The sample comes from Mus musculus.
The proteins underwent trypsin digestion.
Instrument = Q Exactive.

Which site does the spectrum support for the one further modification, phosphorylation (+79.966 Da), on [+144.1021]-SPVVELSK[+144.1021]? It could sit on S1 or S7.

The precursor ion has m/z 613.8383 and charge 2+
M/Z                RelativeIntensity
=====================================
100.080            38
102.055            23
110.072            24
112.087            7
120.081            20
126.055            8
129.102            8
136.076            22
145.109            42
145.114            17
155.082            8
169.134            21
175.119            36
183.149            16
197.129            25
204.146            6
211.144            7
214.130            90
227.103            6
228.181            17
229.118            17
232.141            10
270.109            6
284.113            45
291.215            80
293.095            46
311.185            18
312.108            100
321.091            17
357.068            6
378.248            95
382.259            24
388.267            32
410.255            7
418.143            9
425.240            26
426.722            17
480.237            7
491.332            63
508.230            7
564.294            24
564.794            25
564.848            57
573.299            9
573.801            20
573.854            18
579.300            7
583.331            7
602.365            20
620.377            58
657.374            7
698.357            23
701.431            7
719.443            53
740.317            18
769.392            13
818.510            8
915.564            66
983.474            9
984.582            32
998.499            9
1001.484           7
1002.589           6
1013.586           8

The assignment to S1 agrees with b1 at 312.108, y2 at 378.248 and y7 at 915.564, while the assignment to S7 does not. The modification is on S1: [+144.1021]-S[+79.9663]PVVELSK[+144.1021].

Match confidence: 0.99
Annotation: 312.11 = b1, 378.25 = y2, 291.22 = y1, 915.56 = y7, 491.33 = y3, 620.38 = y4, 564.85 = prec-H3PO4++, 719.44 = y5, 284.11 = a1, 145.11 = whole tag, 425.24 = internal PVVE, 197.13 = internal PV, 102.06 = immonium E, 169.13 = internal PV-CO, 602.37 = y4-H2O, 311.19 = b2-H3PO4, 229.12 = internal VE, 818.51 = y6, 701.43 = y5-H2O, 480.24 = a3, 410.26 = b3-H3PO4, 508.23 = b3